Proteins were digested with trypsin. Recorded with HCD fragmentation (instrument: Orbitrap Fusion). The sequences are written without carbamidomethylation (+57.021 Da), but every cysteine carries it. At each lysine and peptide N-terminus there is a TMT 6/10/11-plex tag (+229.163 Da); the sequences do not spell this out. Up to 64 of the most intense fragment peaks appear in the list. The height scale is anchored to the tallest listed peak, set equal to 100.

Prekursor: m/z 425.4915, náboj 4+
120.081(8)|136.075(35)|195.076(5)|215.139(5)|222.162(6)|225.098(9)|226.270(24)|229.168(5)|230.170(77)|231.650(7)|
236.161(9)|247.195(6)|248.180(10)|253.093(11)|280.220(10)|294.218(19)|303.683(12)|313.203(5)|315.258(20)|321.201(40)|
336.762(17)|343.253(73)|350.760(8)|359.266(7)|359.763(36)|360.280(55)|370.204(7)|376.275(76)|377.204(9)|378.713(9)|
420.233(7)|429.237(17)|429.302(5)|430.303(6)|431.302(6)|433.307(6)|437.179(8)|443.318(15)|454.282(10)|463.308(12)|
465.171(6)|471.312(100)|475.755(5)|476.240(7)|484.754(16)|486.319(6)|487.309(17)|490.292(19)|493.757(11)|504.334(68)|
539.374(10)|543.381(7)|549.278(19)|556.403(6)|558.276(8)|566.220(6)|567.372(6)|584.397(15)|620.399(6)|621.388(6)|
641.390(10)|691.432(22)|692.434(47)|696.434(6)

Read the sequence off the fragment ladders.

The precursor ion (m/z 425.4915, charge 4+) has a neutral mass of 1697.937 Da.

y series read C-terminus first; origin at water plus a proton (19.018):
y1 376.275: +357.257 = K(+229.16)
y2 504.334: +128.059 = Q
y3 641.390: +137.056 = H
From the end of the y ladder to the whole peptide (MH+): 1057.55 = a gap that this step does not resolve

From a start of one proton (1.007), the b ions read from the N-terminal end:
b1 343.253: +342.246 = L/I with the terminal +229.16
b2 471.312: +128.059 = Q
b3 584.397: +113.085 = L/I

From b 584.397, y 641.390 and the neutral mass: 474.16 = a gap that this step does not resolve

What the steps support is LQL[gap 474.16]HQK; they leave the rest open. Read L as L or I.

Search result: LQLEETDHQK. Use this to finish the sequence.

474.16 Da is EETD, whose residues add up to 474.160.
Calculated mass 1697.935 Da; observed 1697.937 Da.

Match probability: 99%
Identified fragments:
- int DH-CO, 225.098
- cleaved tag, 230.170
- int DH, 253.093
- a1, 315.258
- y3²⁺, 321.201
- b1, 343.253
- y4-NH3²⁺, 370.204
- y1, 376.275
- y4²⁺, 378.713
- y5-H2O²⁺, 420.233
- y5²⁺, 429.237
- a2, 443.318
- b2-NH3, 454.282
- b2, 471.312
- y6-H2O²⁺, 484.754
- y2-NH3, 487.309
- y6²⁺, 493.757
- y2, 504.334
- y7-H2O²⁺, 549.278
- a3, 556.403
- y7²⁺, 558.276
- b3-NH3, 567.372
- b3, 584.397
- y3, 641.390